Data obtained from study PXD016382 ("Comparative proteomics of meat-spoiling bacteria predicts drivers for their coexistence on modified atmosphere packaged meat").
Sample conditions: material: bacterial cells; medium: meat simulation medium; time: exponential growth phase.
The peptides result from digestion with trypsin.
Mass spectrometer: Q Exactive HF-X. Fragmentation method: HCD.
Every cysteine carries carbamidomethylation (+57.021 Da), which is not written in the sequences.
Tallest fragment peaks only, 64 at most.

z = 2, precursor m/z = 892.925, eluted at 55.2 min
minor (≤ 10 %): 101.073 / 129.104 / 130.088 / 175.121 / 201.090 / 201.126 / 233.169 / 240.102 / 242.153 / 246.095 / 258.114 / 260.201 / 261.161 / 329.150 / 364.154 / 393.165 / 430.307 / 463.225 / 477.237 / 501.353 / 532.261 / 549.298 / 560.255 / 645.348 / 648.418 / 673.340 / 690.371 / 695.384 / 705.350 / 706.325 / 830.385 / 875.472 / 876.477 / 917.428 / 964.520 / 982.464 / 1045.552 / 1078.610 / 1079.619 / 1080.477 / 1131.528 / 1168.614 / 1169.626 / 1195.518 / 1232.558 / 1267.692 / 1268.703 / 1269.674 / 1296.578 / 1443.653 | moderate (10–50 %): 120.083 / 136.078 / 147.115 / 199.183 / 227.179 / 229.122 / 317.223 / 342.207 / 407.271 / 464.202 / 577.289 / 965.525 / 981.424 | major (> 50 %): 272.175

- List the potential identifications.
  IDIFTDVSGMM[Oxidation]TADPR (0.90); IDIFTDVSGM[Oxidation]MTADPR (0.05)
The doubt is over which residue is modified.

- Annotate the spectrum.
  120.083 is imm. F, 175.121 is y(1), 201.126 is a(2), 229.122 is b(2), 272.175 is y(2), 342.207 is b(3), 364.154 is internal FTD, 463.225 is internal FTDV, 477.237 is internal DIFT, 705.350 is b(6), 706.325 is y(6), 917.428 is y(9)-CH4SO, 981.424 is y(9), 1080.477 is y(10), 1131.528 is y(11)-CH4SO, 1195.518 is y(11), 1296.578 is y(12), 1443.653 is y(13)

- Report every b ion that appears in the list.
  b2, b3 and b6.